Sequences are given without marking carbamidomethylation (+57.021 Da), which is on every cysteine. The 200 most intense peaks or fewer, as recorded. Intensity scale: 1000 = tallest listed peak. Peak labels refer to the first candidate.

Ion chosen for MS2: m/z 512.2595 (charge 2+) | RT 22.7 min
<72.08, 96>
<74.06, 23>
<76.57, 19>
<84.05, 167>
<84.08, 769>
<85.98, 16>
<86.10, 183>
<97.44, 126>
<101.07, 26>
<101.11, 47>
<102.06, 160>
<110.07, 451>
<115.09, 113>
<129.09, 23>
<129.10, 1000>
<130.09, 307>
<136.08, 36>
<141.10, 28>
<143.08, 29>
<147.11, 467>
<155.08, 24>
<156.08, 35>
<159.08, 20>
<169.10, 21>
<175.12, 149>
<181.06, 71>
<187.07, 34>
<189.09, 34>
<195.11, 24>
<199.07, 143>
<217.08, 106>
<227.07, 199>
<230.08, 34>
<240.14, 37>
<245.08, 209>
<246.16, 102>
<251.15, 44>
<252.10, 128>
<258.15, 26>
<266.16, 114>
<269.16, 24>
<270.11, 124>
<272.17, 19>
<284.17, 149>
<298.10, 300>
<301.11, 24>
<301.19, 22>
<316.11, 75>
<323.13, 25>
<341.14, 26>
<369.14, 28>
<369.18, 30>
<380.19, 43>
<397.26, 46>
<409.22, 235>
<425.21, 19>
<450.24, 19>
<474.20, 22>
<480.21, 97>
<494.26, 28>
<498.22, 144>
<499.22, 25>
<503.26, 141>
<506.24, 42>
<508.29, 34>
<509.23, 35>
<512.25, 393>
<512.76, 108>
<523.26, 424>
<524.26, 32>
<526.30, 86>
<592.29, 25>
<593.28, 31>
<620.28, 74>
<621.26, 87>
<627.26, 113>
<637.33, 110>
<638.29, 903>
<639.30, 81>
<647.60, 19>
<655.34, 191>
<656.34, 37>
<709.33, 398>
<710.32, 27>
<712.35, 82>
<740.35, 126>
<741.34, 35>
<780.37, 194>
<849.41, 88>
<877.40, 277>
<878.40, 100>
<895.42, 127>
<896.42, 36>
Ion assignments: 84.05 a1 | 84.08 imm K-NH3 | 86.10 imm L/I | 101.07 imm Q | 101.11 imm K | 102.06 imm E | 110.07 imm H | 129.10 y1-H2O | 130.09 y1-NH3 | 147.11 y1 | 266.16 y2-H2O | 284.17 y2 | 369.18 b3 | 380.19 int(ELH) | 397.26 y3 | 480.21 b4-H2O | 498.22 b4 | 499.22 b4 isotope | 503.26 p-H2O++ | 508.29 y4-H2O | 509.23 int(EELH) | 526.30 y4 | 627.26 b5 | 637.33 y5-H2O | 655.34 y5 | 656.34 y5 isotope | 712.35 a6 | 740.35 b6 | 849.41 a7 | 877.40 b7 | 878.40 b7 isotope
What it could be:
* [Gln->pyro-Glu]-QEKEELHK	0.99
Modifications: cyclisation to pyroglutamate on the N-terminus; Molecular formula: C44H70N12O16; Mass error: +1.1 ppm; Precursor neutral mass: 1022.504 Da; Order not shown by the fragments: Q1-K3

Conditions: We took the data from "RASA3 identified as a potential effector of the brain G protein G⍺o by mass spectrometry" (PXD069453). Organism(s): Mus musculus. Experimental condition: material: whole brain lysate immunoprecipitate; treatment: anti-Gαo IP, GTPγS; dose: 100 µM nucleotide; extract: gel plug in-gel tryptic digest. Protein cleavage by trypsin. Instrument and fragmentation method: Q Exactive Plus, HCD.